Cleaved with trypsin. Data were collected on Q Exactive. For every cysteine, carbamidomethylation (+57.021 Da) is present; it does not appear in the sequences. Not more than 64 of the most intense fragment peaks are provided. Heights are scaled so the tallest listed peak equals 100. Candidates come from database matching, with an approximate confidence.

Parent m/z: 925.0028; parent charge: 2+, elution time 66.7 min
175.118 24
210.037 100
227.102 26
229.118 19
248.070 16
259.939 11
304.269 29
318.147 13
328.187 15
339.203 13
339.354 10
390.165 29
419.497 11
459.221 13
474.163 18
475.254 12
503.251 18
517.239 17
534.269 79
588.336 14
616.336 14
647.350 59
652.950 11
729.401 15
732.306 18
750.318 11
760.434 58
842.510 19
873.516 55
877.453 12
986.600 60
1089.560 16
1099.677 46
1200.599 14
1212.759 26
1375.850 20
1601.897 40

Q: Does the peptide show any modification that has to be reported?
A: No modifications to list.

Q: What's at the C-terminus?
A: Arginine, R.

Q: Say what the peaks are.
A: y1 at 175.118; y4 at 534.269; y5 at 647.350; y6 at 760.434; y7 at 873.516; y8 at 986.600; y9 at 1099.677; y10 at 1212.759; y11 at 1375.850; b2 at 248.070; b4 at 474.163; b6 at 750.318; b9 at 1089.560; y4-NH3 at 517.239; b6-H2O at 732.306; int(PE) at 227.102; int(PEY) at 390.165; int(PEYL) at 503.251; int(PEYLL) at 616.336

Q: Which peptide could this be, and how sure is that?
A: SCPEYLLLLLLPFDR (0.99)

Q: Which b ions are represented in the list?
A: b2, b4, b6 and b9.

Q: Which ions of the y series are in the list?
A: y1, y4, y5, y6, y7, y8, y9, y10 and y11.